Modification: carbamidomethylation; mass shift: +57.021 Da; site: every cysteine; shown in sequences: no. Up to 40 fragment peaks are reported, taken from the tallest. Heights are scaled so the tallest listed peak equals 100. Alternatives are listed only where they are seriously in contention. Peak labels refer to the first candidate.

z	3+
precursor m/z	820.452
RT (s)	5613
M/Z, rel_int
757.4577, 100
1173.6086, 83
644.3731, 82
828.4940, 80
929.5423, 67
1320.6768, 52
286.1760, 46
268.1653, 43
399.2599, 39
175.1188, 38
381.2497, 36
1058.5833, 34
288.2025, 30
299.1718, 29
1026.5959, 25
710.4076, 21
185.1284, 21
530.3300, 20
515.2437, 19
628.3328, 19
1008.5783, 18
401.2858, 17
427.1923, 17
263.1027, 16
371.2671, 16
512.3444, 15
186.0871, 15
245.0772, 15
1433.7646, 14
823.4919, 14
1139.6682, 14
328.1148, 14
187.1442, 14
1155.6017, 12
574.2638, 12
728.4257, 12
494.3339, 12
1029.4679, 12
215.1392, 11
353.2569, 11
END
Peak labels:
- 175.1188: y1
- 288.2025: y2
- 401.2858: y3
- 530.3300: y4
- 644.3731: y5
- 757.4577: y6
- 828.4940: y7
- 929.5423: y8
- 1058.5833: y9
- 1173.6086: y10
- 1320.6768: y11
- 1433.7646: y12
- 185.1284: b2
- 286.1760: b3
- 399.2599: b4
- 512.3444: b5
- 728.4257: b7
- 1139.6682: b11
- 1155.6017: y10-H2O
- 268.1653: b3-H2O
- 381.2497: b4-H2O
- 494.3339: b5-H2O
- 710.4076: b7-H2O
- 823.4919: b8-H2O
- 1008.5783: b10-H2O
- 371.2671: a4
- 186.0871: int(GQ)
- 187.1442: int(TI-CO)
- 215.1392: int(TI)
- 245.0772: int(DE)
- 263.1027: int(FD)
- 299.1718: int(IGQ)
Candidates, best first:
1. IATILN[+0.9840]TIGQLFDETALNELIR (confidence 90%)
Mods: deamidation on N6 | Formula: C110H183N27O36 | Bond coverage: 17 of 21 | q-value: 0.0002 | Order not shown by the fragments: I1-A2, N6-T7, I8-Q10

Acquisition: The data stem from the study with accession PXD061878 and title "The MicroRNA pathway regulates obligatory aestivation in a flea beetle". The sample is from Psylliodes chrysocephalus. Sample details: material: whole body, adult females (pool of 4). Digestion enzyme: trypsin. Note that the data were acquired on Q Exactive with HCD fragmentation.